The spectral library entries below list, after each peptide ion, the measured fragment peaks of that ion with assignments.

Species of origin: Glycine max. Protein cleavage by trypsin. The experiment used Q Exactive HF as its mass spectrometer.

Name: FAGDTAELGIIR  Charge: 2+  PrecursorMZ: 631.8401
88.040: 3 imm D
91.055: 4
101.071: 5
102.055: 4 imm E
103.055: 3
110.072: 9
120.081: 100 imm F
129.102: 14
130.086: 4
136.076: 54
143.118: 3 internal LG-CO
147.113: 7
157.134: 3
159.112: 5
169.134: 3
171.112: 3 internal LG
173.092: 3 internal TA
173.129: 5
175.119: 17 y1
178.086: 4
183.149: 5
187.108: 2
187.144: 9
191.118: 42 a2
201.123: 5
211.144: 4
215.139: 5
219.112: 19 b2
223.107: 12
226.155: 2
233.091: 9
233.165: 3
244.092: 3 internal AGD
244.165: 10
251.102: 16
255.145: 7
271.177: 3 y2-NH3
272.170: 6
276.134: 3 b3
288.203: 3 y2
291.192: 10
314.097: 3
346.175: 17
364.185: 5
371.240: 3
391.161: 3 b4
458.308: 10 y4
571.391: 13 y5
581.376: 42
652.412: 12
653.418: 13
700.435: 11 y6
744.413: 3
765.499: 7
766.501: 11
771.472: 15 y7
852.520: 3
853.530: 6
872.520: 15 y8
987.540: 5 y9
1026.547: 3
1044.568: 28 y10
1115.608: 7 y11
1116.595: 3
Conf.: very high